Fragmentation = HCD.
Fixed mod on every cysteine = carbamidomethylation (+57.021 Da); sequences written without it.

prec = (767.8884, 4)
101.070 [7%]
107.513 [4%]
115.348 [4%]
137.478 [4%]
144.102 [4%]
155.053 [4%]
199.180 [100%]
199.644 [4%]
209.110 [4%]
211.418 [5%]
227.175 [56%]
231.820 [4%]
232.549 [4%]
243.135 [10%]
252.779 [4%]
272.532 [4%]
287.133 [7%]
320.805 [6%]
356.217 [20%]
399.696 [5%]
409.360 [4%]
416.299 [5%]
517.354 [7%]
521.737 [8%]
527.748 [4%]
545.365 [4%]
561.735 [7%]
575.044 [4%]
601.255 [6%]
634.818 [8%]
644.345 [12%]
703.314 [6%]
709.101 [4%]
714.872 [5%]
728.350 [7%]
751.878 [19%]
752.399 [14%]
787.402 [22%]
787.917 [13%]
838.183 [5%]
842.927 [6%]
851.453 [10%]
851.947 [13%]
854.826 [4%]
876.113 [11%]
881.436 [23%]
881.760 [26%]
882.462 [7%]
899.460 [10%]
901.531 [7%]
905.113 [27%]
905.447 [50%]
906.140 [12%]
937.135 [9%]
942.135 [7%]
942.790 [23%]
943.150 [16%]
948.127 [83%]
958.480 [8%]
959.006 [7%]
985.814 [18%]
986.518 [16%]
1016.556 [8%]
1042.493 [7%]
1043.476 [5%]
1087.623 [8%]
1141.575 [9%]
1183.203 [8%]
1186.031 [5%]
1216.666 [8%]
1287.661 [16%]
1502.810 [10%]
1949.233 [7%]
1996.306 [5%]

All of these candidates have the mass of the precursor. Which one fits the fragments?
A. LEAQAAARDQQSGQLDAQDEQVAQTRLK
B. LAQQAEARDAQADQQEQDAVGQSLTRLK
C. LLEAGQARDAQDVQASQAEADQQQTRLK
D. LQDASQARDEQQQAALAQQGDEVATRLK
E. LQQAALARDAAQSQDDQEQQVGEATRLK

Choose C, LLEAGQARDAQDVQASQAEADQQQTRLK. Count of matched b and y ions: 6 for A, 4 for B, 17 for C, 5 for D and 5 for E.

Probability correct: 99%
Explained peaks: 101.07 Q immonium; 199.18 a(2); 227.18 b(2); 243.14 internal LE; 287.13 internal QAS; 356.22 b(3); 416.30 y(3); 517.35 y(4); 634.82 b(12)^2; 644.35 y(11)^2; 751.88 y(13)^2; 787.40 y(14)^2; 842.93 y(15)-17^2; 881.44 y(24)^3; 901.53 y(7); 905.11 y(25)^3; 905.45 y(25)^3+i; 937.14 b(26)^3; 948.13 y(26)^3; 958.48 y(17)^2; 985.81 y(27)^3; 1016.56 y(8); 1287.66 y(11)